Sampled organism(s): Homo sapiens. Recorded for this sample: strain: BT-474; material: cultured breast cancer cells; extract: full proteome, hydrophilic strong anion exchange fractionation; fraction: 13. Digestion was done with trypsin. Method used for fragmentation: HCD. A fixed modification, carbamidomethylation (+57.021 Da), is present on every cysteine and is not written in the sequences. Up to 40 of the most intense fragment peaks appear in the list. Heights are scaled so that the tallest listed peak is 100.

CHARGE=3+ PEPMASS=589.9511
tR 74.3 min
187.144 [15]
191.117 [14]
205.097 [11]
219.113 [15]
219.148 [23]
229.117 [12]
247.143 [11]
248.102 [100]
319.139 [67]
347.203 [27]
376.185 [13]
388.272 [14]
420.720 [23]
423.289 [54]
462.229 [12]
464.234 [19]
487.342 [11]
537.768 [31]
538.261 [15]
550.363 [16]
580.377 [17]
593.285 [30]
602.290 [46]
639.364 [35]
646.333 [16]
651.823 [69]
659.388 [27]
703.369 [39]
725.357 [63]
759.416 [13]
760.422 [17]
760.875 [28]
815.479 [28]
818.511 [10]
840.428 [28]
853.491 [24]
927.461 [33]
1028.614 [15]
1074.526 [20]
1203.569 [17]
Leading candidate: (carb)-GFAFVEFSHLQDATR - secure
Chemical formula: C80H114N22O24
Monoisotopic mass: 1766.8376 Da
Protein match: RNA-binding protein 10 (RBM10, P98175)
Measured neutral mass: 1766.831 Da
Stretches of unproven order: G1-F2, L10-Q11, A13-R15
Fragment assignments:
187.144 [15] (none)
191.117 [14] (internal-FA-CO)
205.097 [11] (none)
219.113 [15] (internal-FA)
219.148 [23] (internal-FV-CO)
229.117 [12] (internal-VE)
247.143 [11] (internal-FV)
248.102 [100] (b2)
319.139 [67] (b3)
347.203 [27] (y3)
376.185 [13] (internal-FVE)
388.272 [14] (none)
420.720 [23] (y7²⁺)
423.289 [54] (none)
462.229 [12] (y4)
464.234 [19] (y8²⁺)
487.342 [11] (none)
537.768 [31] (y9²⁺)
538.261 [15] (none)
550.363 [16] (none)
580.377 [17] (none)
593.285 [30] (y10-H2O²⁺)
602.290 [46] (y10²⁺)
639.364 [35] (none)
646.333 [16] (none)
651.823 [69] (y11²⁺)
659.388 [27] (none)
703.369 [39] (y6)
725.357 [63] (y12²⁺)
759.416 [13] (none)
760.422 [17] (none)
760.875 [28] (y13²⁺)
815.479 [28] (none)
818.511 [10] (none)
840.428 [28] (y7)
853.491 [24] (none)
927.461 [33] (y8)
1028.614 [15] (none)
1074.526 [20] (y9)
1203.569 [17] (y10)